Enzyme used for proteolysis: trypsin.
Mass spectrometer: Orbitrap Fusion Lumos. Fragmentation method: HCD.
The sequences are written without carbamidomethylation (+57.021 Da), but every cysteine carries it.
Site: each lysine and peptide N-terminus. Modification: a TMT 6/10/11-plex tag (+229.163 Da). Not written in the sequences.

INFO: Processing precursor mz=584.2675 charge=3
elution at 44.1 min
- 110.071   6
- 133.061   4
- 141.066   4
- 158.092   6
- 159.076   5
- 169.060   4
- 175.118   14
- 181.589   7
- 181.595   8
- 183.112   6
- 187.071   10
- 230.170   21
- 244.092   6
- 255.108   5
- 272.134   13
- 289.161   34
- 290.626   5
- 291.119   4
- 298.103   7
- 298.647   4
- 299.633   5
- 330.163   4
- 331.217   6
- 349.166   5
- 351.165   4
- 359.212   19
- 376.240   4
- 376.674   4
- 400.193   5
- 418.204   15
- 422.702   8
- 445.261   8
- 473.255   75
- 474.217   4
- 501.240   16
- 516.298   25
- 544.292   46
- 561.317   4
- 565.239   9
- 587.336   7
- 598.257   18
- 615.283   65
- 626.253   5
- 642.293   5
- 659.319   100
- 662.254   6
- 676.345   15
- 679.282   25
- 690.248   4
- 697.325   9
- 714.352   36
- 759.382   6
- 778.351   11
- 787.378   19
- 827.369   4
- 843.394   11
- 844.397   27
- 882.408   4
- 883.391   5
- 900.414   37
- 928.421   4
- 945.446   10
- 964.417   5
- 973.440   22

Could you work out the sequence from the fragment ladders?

The precursor m/z of 584.2675 at charge 3+ translates to a neutral mass of 1749.781 Da.

y-ion ladder, read starting at the C-terminus, from H2O plus a proton (19.018):
y1 175.118: +156.100 = R
y2 289.161: +114.043 = N
y3 418.204: +129.043 = E
y4 565.239: +147.035 = M(+15.99)
y5 679.282: +114.043 = N
y6 778.351: +99.069 = V
y 964.417: +186.066 = a gap that could be W, or A + D, or E + G
From the last y ion up to MH+: 786.37 = an unresolved gap

The b ladder begins at 1.007 (a proton) and is read from the N-terminus:
b1 359.212: +358.205 = E with the terminal +229.16
b2 473.255: +114.043 = N
b3 544.292: +71.037 = A
b4 659.319: +115.027 = D
b5 787.378: +128.059 = Q
b6 844.397: +57.019 = G
b7 973.440: +129.043 = E

Peptide match ENADQGEVNM(ox)ENR; calc. mass 1749.779 Da.

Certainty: high, 99%
Explained peaks: y1+ (175.118) | y2+ (289.161) | y3+ (418.204) | y4+ (565.239) | y5+ (679.282) | y6+ (778.351) | y8+ (964.417) | b1+ (359.212) | b2+ (473.255) | b3+ (544.292) | b4+ (659.319) | b5+ (787.378) | b6+ (844.397) | b7+ (973.440) | y1-NH3+ (158.092) | y2-NH3+ (272.134) | y3-H2O+ (400.193) | y4-CH4SO+ (501.240) | y5-CH4SO+ (615.283) | y5-NH3+ (662.254) | y6-CH4SO+ (714.352) | y7-CH4SO+ (843.394) | y8-CH4SO+ (900.414) | b4-NH3+ (642.293) | b6-NH3+ (827.369) | a1+ (331.217) | a2+ (445.261) | a3+ (516.298) | a5+ (759.382) | a7+ (945.446) | internal-AD-CO (159.076) | internal-AD (187.071) | internal-DQ (244.092) | cleaved tag (230.170)